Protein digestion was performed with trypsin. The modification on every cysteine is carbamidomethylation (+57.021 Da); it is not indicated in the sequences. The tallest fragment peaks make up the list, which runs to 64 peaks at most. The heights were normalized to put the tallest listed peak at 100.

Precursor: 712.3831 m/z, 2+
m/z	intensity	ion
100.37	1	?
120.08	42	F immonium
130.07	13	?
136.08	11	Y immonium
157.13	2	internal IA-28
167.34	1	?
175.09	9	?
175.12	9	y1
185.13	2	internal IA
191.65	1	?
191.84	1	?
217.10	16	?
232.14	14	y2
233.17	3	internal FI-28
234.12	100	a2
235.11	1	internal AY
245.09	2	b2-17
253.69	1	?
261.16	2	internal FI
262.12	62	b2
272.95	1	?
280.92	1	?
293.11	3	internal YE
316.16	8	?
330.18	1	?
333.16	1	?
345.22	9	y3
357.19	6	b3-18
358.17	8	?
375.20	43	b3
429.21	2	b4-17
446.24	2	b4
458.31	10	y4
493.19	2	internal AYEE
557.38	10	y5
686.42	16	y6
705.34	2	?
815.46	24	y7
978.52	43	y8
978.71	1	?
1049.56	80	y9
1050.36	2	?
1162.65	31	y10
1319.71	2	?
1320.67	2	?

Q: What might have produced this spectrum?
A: NFIAYEEVLLGR
Estimated confidence: 99%
Runners-up: nothing close

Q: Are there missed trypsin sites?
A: No missed cleavages.

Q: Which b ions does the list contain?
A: b2, b3 and b4.

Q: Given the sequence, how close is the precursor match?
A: The computed m/z is 712.3826; the error is therefore +0.7 ppm.

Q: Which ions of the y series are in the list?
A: y1, y2, y3, y4, y5, y6, y7, y8, y9 and y10.